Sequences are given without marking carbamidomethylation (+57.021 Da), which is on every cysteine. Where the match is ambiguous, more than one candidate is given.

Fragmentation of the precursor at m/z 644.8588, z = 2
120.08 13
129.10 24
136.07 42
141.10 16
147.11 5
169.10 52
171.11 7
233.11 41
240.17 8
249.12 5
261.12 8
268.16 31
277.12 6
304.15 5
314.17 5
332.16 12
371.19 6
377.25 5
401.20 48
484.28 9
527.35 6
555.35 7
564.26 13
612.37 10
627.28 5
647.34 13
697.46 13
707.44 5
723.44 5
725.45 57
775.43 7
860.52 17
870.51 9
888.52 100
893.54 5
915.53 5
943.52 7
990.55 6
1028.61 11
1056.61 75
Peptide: KIAELGIYPAVD (confidence 99%)
Elemental formula: C60H97N13O18
Precursor error: -3.4 ppm
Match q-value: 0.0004
From protein: ATP synthase subunit beta (atpD, A5FLS1)
Position in protein: 364-375
Species: Flavobacterium johnsoniae
Measured neutral mass: 1287.703 Da
Order not fixed by the main ion series: K1-L5, V11-D12
Peak labels: immonium Y at 136.07, int PA-CO at 141.10, int PA at 169.10, int LG at 171.11, y2 at 233.11, int YP at 261.12, int PAV at 268.16, y3 at 304.15, int IAE at 314.17, int YPA at 332.16, int AELG at 371.19, y4 at 401.20, a5 at 527.35, b5 at 555.35, y5 at 564.26, b6 at 612.37, a7 at 697.46, b7-H2O at 707.44, b7 at 725.45, a8 at 860.52, b8-H2O at 870.51, b8 at 888.52, a10 at 1028.61, b10 at 1056.61

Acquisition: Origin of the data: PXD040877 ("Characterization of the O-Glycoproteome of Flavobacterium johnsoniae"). Sampled organism(s): Flavobacterium johnsoniae UW101. Conditions of this sample: strain: UW101; extract: SDS-PAGE gel bands, trypsin digest. Proteins were digested with trypsin. Source instrument: Orbitrap Fusion Lumos.